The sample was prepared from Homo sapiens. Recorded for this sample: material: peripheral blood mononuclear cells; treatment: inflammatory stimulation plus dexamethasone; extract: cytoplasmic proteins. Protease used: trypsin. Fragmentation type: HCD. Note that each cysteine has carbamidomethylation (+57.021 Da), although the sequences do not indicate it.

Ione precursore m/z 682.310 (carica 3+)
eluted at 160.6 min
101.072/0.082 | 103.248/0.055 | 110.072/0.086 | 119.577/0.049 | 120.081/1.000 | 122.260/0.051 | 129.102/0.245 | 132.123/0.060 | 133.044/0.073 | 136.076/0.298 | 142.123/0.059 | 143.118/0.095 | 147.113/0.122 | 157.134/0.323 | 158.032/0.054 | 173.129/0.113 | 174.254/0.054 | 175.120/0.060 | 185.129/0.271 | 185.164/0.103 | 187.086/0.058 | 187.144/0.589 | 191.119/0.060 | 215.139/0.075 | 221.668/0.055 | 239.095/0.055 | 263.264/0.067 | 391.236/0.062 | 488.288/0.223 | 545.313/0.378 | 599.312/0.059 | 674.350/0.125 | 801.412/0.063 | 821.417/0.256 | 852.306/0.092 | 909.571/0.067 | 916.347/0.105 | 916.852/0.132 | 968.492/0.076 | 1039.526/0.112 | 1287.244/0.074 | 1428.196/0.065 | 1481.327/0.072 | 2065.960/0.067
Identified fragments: 147.113 [y1], 391.236 [y3], 488.288 [y4], 545.313 [y5], 674.350 [y6], 821.417 [y7], 968.492 [y8], 1039.526 [y9], 185.129 [b2], 129.102 [y1-18], 916.347 [b9-18], 157.134 [a2], 120.081 [Imm-F], 133.044 [Imm-C(cam)]
Candidates, best first:
#1 LATGSDDNCAAFFEGPPFK as its M+1 isotope [90%]
Mods: only the fixed ones; Molecular formula: C91H130N22O30S; Matched intensity: 54%; Protein's organism: Homo sapiens; Stretches of unproven order: L1-A2, T3-A10, P17-F18